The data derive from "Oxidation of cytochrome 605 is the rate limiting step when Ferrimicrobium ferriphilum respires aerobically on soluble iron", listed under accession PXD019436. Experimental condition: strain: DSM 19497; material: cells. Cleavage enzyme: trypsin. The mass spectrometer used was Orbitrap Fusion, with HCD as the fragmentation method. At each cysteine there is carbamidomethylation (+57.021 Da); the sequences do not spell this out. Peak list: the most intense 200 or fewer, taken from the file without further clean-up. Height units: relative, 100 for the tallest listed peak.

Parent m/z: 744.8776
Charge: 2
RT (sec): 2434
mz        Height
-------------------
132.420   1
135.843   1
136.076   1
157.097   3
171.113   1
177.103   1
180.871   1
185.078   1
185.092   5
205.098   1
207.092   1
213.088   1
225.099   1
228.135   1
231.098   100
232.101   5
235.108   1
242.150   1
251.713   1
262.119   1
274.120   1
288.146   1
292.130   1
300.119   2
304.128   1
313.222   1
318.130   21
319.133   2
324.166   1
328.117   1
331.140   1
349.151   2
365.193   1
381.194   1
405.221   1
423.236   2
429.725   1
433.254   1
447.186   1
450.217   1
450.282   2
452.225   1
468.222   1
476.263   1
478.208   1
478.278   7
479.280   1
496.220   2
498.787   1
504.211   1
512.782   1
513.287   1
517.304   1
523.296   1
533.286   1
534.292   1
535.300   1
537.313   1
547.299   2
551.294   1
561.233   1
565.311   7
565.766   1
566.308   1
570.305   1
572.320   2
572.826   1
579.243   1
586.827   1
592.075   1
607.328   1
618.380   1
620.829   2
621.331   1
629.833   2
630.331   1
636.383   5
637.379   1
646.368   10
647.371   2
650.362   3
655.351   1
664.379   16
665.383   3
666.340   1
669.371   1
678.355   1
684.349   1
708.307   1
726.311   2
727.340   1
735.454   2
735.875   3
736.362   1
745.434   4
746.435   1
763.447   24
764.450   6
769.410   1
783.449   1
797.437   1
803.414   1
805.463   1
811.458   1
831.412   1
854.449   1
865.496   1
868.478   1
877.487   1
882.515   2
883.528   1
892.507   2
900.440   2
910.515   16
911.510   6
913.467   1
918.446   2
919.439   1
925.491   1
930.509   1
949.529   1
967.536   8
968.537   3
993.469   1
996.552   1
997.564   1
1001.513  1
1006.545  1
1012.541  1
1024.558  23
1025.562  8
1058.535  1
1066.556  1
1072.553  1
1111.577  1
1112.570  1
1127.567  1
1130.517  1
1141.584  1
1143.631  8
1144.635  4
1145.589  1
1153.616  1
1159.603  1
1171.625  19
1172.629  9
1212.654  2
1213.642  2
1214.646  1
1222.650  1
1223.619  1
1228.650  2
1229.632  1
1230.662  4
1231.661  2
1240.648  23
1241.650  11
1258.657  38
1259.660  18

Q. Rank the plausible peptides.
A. IGAVHSVVFGGFSPD, firm

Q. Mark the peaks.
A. 157.10 int. SP-CO, 171.11 b2, 177.10 int. FG-CO, 185.09 int. SP, 205.10 int. FG, 213.09 y2-H2O, 225.10 int. HS, 228.14 int. GAV, 231.10 y2, 232.10 y2 isotope, 235.11 int. FS, 242.15 b3, 262.12 int. FGG, 274.12 int. GFS-H2O, 292.13 int. GFS, 300.12 y3-H2O, 318.13 y3, 319.13 y3 isotope, 324.17 int. VHS, 349.15 int. GGFS, 365.19 int. GAVH, 423.24 int. VHSV, 447.19 y4-H2O, 450.28 a5, 478.28 b5, 479.28 b5 isotope, 504.21 y5-H2O, 512.78 b11++, 513.29 b11++ isotope, 537.31 a6, 547.30 b6-H2O, 561.23 y6-H2O, 565.31 b6, 565.77 y11-H2O++, 579.24 y6, 620.83 b13-H2O++, 621.33 b13-H2O++ isotope, 629.83 b13++, 630.33 b13++ isotope, 636.38 a7, 646.37 b7-H2O, 647.37 b7-H2O isotope, 664.38 b7, 665.38 b7 isotope, 678.36 b14++, 726.31 y7, 735.45 a8, 735.88 parent-H2O++, 736.36 parent-NH3++, 763.45 b8, 764.45 b8 isotope, 882.52 a9, 892.51 b9-H2O, 910.52 b9, 949.53 b10-H2O, 967.54 b10, 968.54 b10 isotope, 993.47 y10-H2O, 1006.55 b11-H2O, 1024.56 b11, 1025.56 b11 isotope, 1130.52 y11-H2O, 1143.63 a12, 1144.64 a12 isotope, 1153.62 b12-H2O, 1171.63 b12, 1172.63 b12 isotope, 1230.66 a13, 1231.66 a13 isotope, 1240.65 b13-H2O, 1241.65 b13-H2O isotope, 1258.66 b13, 1259.66 b13 isotope

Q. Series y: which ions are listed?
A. y2, y3, y6 and y7.

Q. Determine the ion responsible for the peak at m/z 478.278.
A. The peak at m/z 478.278 is the ion b5, which here means the first 5 residues (IGAVH), charge 1+.

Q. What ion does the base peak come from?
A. The identity of the m/z 231.098 peak is y2: the last 2 residues (PD), charge 1+.

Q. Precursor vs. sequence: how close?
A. The m/z calculates to 744.8777, so the error is -0.2 ppm.